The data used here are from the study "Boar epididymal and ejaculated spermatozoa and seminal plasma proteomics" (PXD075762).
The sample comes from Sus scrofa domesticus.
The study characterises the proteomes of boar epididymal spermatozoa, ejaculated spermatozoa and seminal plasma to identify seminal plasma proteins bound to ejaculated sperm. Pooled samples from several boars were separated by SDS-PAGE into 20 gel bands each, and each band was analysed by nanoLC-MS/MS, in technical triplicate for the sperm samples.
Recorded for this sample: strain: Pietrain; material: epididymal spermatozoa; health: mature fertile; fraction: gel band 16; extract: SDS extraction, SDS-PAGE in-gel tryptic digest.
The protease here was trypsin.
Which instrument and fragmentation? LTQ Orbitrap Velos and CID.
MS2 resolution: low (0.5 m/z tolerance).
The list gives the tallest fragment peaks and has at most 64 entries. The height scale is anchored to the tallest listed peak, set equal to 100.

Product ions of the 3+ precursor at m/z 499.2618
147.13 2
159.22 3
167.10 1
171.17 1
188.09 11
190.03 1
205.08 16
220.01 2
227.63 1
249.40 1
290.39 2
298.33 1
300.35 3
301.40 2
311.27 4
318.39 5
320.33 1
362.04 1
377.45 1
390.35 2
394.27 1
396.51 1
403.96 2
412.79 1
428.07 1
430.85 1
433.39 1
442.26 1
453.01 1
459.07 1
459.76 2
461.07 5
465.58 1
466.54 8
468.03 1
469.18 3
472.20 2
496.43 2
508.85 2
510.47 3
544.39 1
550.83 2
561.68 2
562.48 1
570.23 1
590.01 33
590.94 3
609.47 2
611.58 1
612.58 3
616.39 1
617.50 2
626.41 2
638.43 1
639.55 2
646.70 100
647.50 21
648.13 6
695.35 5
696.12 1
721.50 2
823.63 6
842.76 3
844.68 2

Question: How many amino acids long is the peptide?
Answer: Its length is 13 residues.

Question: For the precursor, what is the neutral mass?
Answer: 1494.764 Da, which is the difference m/z − 1.00728 multiplied by 3.

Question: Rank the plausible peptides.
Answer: GM(+15.99)LGNAIKWNFTK
Posterior probability: 0.99
Other candidates: none found

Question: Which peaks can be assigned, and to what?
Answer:
646.70	y11++
590.01	y10++
205.08	b2
188.09	b4++ or b2-NH3
823.63	y6
695.35	y5
159.22	immonium W
472.20	b5-NH3

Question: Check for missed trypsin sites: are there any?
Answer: The count is 1, after K8.

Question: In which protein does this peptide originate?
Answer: Phospholipid hydroperoxide glutathione peroxidase (GPX4, P36968), residues 155 to 167.